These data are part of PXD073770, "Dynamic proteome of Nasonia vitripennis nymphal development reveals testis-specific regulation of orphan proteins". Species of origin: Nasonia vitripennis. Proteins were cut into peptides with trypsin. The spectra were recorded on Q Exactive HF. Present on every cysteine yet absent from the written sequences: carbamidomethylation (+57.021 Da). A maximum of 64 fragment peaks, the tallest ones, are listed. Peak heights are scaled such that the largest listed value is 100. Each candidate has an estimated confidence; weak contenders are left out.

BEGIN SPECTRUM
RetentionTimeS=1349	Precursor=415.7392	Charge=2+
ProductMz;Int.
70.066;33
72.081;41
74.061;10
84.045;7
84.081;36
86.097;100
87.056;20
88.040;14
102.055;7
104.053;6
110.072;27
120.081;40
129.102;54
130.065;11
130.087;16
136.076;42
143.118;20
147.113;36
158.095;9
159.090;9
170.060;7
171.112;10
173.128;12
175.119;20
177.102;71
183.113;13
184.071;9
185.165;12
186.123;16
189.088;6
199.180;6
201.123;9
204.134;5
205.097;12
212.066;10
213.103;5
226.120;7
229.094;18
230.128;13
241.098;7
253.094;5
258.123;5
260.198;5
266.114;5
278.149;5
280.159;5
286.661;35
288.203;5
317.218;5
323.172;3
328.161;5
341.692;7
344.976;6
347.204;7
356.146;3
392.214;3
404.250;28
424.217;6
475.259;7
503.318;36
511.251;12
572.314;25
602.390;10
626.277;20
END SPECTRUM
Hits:
* NNVVSGIK, probability 0.99
Molecular formula: C35H63N11O12 | Precursor error: -2.3 ppm | Explained intensity: 40% | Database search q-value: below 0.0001 | From protein: Bee-milk protein (100123792, A0A7M7GGZ9) | Protein positions: 54-61 | Taxon: Nasonia vitripennis | Stretches of unproven order: none
Peak identities: immonium L/I = 86.097; y1-18 = 129.102; immonium V = 72.081; y1 = 147.113; y5 = 503.318; immonium K-17 = 84.081; y4 = 404.250; a1 = 87.056; b2 = 229.094; y1-17 = 130.087; y6 = 602.390; b2-17 = 212.066; b3 = 328.161; y3 = 317.218; y2 = 260.198